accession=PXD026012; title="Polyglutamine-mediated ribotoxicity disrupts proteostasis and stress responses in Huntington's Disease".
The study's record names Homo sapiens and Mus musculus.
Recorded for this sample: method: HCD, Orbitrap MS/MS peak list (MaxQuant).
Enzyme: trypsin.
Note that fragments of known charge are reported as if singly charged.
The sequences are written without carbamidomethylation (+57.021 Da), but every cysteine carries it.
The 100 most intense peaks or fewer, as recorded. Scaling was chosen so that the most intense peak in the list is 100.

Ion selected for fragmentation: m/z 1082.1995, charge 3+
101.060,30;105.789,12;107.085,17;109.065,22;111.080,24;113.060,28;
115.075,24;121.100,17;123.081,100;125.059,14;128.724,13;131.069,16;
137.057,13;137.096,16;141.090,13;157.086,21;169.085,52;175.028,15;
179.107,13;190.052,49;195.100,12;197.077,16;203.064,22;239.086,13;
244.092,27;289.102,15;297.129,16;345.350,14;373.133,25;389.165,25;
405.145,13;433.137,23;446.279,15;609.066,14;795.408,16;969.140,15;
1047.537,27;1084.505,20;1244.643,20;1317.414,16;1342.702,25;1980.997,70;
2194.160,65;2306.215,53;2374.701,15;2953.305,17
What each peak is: 190.052: b(1), 373.133: int. NEE, 405.145: a(3), 433.137: b(3), 446.279: y(4), 1047.537: y(20) 2+, 1980.997: y(19), 2306.215: y(22), 2953.305: b(27)-NH3
Top candidate: [+42.0106]-M[+15.9949]NEEYDVIVLGTGLTECILSGIM[+15.9949]SVNGKK, probability 60%
Observed mass: 3243.577 Da